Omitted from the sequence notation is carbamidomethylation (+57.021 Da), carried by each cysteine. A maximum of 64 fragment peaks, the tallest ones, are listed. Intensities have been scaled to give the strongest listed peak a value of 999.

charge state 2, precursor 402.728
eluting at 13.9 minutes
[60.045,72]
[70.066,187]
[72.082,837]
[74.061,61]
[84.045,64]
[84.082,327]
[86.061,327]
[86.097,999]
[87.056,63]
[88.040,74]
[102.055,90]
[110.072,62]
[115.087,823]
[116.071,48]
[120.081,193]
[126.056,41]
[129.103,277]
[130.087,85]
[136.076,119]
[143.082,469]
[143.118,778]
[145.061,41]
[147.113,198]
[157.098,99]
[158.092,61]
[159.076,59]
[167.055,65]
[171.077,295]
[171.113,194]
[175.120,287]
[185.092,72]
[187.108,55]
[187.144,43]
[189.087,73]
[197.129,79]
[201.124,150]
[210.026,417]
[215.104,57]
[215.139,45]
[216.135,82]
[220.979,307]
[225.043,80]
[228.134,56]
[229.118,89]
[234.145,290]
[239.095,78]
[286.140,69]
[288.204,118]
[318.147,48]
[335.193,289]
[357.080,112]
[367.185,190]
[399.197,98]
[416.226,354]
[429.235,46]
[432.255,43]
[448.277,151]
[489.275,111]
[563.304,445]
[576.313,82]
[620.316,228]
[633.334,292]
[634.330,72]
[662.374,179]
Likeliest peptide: AAVDITSK
How sure: 0.99
PTMs: none | Elemental formula: C34H61N9O13 | Calculated monoisotopic mass: 803.4389 Da | Matched intensity: 47% | Backbone bonds with an ion: 6 of 7 | Measured neutral mass: 803.441 Da | Stretches of unproven order: none
Peak identities: y1+ (147.113) | y2+ (234.145) | y3+ (335.193) | y4+ (448.277) | y5+ (563.304) | y6+ (662.374) | b2+ (143.082) | y1-H2O+ (129.103) | y1-NH3+ (130.087) | y2-H2O+ (216.135) | a2+ (115.087) | AVD internal (286.140) | VDIT internal (429.235) | imm. S (60.045) | imm. V (72.082) | imm. T (74.061) | imm. K-NH3 (84.082) | imm. L/I (86.097) | imm. D (88.040)

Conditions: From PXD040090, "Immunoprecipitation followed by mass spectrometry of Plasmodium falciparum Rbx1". Biological source: Plasmodium falciparum 3D7. Experimental condition: treatment: Myc-Trap immunoprecipitation; extract: anti-Myc immunoprecipitate eluate. The proteins had been digested by trypsin. Which instrument and fragmentation? Q Exactive HF and HCD.